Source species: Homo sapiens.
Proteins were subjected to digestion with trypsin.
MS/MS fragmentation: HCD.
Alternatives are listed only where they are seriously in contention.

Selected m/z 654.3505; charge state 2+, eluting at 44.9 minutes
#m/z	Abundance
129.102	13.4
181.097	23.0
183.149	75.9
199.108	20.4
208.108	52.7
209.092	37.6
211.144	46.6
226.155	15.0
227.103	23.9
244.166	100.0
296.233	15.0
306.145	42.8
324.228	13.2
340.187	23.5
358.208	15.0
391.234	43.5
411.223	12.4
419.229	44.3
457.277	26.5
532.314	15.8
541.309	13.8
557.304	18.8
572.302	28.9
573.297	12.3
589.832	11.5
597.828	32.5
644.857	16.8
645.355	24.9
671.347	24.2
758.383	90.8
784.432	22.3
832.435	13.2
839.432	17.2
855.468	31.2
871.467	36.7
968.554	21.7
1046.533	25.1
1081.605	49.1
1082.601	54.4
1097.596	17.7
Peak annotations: 244.17 -> y2 +PK | 358.21 -> y3 +N | 457.28 -> y4 +V | 572.30 -> y5 +D | 758.38 -> y6 +W | 871.47 -> y7 +I | 1081.61 -> y9 +PL | 541.31 -> y9++ | 589.83 -> y10++ +P | 227.10 -> b2 +Q[Deamidated]P | 129.10 -> y1-H2O | 226.16 -> y2-H2O | 209.09 -> b2-H2O | 306.15 -> b3-H2O | 419.23 -> b4-H2O | 532.31 -> b5-H2O | 1046.53 -> b9-H2O | 199.11 -> a2 | 183.15 -> int. PL-CO | 211.14 -> int. PL | 324.23 -> int. PLI | 1082.60 -> y9 isotope
Putative peptide: Q[Deamidated]PPLIWDVNPK
Match confidence: 99%
Precursor error: -4.3 ppm
Cleavages seen: 8 of 10
Measured neutral mass: 1306.686 Da
Order not shown by the fragments: P3-L4, P10-K11